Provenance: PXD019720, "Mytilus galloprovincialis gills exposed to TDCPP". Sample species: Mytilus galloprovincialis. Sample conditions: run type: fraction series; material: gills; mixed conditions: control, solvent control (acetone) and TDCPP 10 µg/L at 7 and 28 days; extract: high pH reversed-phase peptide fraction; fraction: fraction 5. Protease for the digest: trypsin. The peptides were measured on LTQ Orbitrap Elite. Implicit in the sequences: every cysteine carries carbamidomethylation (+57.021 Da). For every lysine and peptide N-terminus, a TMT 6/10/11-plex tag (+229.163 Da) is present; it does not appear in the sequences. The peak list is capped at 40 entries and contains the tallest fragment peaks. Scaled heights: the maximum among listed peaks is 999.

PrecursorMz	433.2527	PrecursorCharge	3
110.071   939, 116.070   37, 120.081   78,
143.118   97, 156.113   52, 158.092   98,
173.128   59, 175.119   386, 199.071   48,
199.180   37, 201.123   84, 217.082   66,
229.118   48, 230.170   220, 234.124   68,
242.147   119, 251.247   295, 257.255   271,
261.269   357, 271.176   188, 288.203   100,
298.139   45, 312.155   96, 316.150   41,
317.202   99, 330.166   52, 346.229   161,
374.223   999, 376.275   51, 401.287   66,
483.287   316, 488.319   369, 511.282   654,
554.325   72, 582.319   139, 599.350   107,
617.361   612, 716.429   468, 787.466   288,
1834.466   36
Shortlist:
1. SGHAVESLLR | 0.99
PTMs: only the fixed ones
Error: +0.8 ppm
Cleavages seen: 9 of 9
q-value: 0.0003
Source protein: Cilia- and flagella-associated protein 126 (MGAL_10B037626, A0A8B6HJY0)
Location: 84-93
Protein's organism: Mytilus galloprovincialis
Residues the ladder does not order: none
Peak annotations: y1 at 175.119 | y2 at 288.203 | y3 at 401.287 | y4 at 488.319 | y5 at 617.361 | y6 at 716.429 | y7 at 787.466 | b1 at 317.202 | b2 at 374.223 | b3 at 511.282 | b4 at 582.319 | y1-NH3 at 158.092 | y2-NH3 at 271.176 | y5-H2O at 599.350 | a2 at 346.229 | a3 at 483.287 | a4 at 554.325 | internal-SL-CO at 173.128 | internal-ES-H2O at 199.071 | internal-SL at 201.123 | internal-ES at 217.082 | internal-VE at 229.118 | internal-VES-H2O at 298.139 | internal-ESL-H2O at 312.155 | internal-VES at 316.150 | internal-ESL at 330.166 | imm(H) at 110.071 | intact tag at 230.170